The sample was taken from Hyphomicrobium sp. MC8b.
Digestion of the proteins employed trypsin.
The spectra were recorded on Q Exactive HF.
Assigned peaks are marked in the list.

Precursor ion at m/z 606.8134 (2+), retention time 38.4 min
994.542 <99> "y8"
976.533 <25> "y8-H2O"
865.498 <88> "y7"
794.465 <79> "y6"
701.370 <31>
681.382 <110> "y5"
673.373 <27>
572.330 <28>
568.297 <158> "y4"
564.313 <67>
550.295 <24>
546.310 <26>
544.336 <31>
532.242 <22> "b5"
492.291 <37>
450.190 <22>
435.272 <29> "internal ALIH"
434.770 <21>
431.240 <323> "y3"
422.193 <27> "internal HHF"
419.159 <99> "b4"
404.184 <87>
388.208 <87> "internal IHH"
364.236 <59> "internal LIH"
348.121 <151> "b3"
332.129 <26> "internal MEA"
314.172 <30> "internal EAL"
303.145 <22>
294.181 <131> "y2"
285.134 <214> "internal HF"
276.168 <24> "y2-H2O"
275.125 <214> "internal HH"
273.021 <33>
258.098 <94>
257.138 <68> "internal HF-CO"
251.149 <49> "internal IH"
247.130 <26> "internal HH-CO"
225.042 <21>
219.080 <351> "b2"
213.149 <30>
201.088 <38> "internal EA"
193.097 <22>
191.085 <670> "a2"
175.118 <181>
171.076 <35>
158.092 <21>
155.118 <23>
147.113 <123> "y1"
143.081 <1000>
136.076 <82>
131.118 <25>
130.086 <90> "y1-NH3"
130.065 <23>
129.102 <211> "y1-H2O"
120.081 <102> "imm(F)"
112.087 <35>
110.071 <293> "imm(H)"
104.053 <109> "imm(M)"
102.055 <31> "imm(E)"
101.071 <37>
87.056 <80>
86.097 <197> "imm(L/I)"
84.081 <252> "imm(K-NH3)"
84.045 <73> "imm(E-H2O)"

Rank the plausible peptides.
SMEALIHHFK 99%

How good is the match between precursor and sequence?
By calculation the m/z is 606.8133, which means an error of +0.1 ppm.

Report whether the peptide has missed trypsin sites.
There are none.